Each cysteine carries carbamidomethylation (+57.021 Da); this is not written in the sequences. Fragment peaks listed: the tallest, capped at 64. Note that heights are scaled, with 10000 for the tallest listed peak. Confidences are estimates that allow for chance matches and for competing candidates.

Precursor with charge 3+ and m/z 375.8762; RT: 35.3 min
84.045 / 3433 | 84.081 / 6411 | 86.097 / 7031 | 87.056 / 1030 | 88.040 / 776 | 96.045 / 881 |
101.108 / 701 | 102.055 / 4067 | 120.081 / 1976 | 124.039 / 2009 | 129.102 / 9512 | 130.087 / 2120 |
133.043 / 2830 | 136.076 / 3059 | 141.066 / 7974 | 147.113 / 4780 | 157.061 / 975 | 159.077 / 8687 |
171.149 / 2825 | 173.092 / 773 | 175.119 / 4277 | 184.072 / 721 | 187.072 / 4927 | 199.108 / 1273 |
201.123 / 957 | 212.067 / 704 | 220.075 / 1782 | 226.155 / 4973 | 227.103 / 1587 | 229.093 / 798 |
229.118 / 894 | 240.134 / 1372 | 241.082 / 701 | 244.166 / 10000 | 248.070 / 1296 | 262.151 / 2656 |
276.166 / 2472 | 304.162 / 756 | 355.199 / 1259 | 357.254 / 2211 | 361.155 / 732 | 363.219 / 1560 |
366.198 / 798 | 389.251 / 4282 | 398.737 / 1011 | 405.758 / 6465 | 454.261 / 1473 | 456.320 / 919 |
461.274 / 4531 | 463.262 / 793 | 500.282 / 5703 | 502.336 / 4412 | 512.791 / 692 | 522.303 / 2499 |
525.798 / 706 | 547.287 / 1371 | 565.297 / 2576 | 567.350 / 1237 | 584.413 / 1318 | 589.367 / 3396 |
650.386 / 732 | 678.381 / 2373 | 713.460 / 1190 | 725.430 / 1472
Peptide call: GEEPEKVLPK [secure]
Modifications: none
Elemental formula: C50H84N12O17
Calculated monoisotopic mass: 1124.6077 Da
Precursor mass error: -0.9 ppm
Share of listed intensity explained: 51%
Bond coverage: 8 of 9
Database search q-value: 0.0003
Protein match: ATP synthase subunit beta (atpD, D8DW44)
Taxon: Segatella baroniae
Neutral mass: 1124.607 Da
Residues the ladder does not order: G1-E2
Ions assigned: 84.045 E-H2O immonium, 84.081 K-NH3 immonium, 86.097 L/I immonium, 101.108 K immonium, 102.055 E immonium, 129.102 y1-H2O, 130.087 y1-NH3, 147.113 y1, 159.077 a2, 187.072 b2, 226.155 y2-H2O, 244.166 y2, 355.199 internal PEK, 357.254 y3, 405.758 y7++, 456.320 y4, 461.274 y8-H2O++, 525.798 y9-H2O++, 567.350 internal PEKVL, 584.413 y5, 713.460 y6

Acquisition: Sample source (organism): Segatella baroniae B14. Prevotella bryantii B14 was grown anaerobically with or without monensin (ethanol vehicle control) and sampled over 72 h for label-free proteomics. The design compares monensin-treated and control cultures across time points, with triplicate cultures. Sample conditions: strain: B14; material: cells; medium: M2-B. The enzyme used for digestion was trypsin. Measured on Q Exactive HF (HCD).